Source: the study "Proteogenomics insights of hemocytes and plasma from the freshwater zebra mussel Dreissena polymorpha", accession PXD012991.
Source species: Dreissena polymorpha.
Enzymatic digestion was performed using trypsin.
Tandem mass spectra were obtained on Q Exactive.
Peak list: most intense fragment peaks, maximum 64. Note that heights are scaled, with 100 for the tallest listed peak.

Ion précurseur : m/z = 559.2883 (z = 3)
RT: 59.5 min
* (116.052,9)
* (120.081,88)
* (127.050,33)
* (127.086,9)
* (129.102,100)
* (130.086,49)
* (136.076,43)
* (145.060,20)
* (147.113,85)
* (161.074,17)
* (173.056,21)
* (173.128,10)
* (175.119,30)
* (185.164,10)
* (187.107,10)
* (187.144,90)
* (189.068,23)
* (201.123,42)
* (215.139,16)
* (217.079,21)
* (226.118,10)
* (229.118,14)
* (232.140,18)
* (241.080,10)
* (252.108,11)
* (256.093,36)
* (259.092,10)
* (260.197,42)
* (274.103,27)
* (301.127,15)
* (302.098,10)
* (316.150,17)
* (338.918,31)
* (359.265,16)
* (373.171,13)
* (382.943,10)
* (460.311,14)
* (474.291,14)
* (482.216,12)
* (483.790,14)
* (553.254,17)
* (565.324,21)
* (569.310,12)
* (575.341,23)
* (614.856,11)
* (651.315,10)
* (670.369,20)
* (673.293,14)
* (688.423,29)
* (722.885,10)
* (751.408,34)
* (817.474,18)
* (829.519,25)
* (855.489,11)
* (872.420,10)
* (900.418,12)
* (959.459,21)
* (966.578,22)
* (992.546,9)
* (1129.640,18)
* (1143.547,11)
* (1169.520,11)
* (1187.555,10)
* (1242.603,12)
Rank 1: not identified
Neutral mass: 1674.843 Da